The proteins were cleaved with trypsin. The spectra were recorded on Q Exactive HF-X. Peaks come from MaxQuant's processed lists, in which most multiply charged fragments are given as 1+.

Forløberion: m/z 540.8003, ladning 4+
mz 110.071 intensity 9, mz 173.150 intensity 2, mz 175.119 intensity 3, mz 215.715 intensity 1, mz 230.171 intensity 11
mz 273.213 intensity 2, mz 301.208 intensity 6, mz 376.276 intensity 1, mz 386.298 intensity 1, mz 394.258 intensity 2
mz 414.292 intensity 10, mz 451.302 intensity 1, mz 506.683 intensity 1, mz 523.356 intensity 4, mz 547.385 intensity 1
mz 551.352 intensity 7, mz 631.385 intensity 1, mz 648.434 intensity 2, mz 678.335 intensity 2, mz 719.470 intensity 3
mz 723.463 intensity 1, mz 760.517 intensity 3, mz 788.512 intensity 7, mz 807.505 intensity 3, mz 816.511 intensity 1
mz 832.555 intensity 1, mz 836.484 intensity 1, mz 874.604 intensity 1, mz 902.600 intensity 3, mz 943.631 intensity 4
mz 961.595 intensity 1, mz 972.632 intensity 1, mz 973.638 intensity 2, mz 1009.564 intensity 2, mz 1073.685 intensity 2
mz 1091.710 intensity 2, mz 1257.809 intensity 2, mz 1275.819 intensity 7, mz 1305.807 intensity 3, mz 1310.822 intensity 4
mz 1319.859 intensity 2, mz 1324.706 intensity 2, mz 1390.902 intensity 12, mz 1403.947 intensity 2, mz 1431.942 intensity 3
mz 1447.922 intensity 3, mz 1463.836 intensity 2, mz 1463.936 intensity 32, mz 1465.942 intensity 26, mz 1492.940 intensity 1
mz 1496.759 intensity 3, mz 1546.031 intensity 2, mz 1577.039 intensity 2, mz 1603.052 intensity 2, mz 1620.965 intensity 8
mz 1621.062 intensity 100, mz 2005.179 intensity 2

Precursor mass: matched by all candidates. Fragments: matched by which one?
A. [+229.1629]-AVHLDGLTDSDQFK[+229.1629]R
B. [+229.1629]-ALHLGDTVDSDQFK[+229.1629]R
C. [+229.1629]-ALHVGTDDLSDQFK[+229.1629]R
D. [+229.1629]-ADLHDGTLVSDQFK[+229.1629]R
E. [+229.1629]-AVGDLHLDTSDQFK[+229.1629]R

(B)
How many b and y ions match? 4 for A, 9 for B, 6 for C, 4 for D and 4 for E.

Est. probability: 99%
Annotated peaks:
110.071 immonium H
175.119 y1
230.171 intact tag
273.213 a1
301.208 b1
386.298 a2
414.292 b2
523.356 a3
551.352 b3
807.505 y4
836.484 b6
1009.564 y6
1324.706 y9
1496.759 y11